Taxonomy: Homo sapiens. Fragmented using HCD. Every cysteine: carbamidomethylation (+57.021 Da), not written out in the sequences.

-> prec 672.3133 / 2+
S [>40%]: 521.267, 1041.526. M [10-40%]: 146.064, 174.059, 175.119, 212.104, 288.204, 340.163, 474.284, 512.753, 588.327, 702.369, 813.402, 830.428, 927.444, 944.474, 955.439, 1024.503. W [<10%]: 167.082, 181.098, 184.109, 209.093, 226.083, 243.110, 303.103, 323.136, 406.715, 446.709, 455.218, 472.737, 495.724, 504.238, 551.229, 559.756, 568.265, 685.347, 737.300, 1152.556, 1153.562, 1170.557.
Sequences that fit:
1) [+42.0106]-MEPNQNNWLR 0.99
PTMs: acetylation on the N-terminus; Chemical formula: C57H86N18O18S; Precursor error: +2.4 ppm; Matched intensity: 85%; Bond coverage: 9 of 9; Measured neutral mass: 1342.612 Da; Residues the ladder does not order: none
Fragment ions:
146.064,a1
174.059,b1
175.119,y1
184.109,internal PN-CO
212.104,internal PN
243.110,internal NQ
288.204,y2
303.103,b2
340.163,internal PNQ
472.737,y7²⁺
474.284,y3
512.753,y8-NH3²⁺
521.267,y8²⁺
588.327,y4
685.347,y5-NH3
702.369,y5
813.402,y6-NH3
830.428,y6
927.444,y7-NH3
944.474,y7
1024.503,y8-NH3
1041.526,y8
1152.556,y9-H2O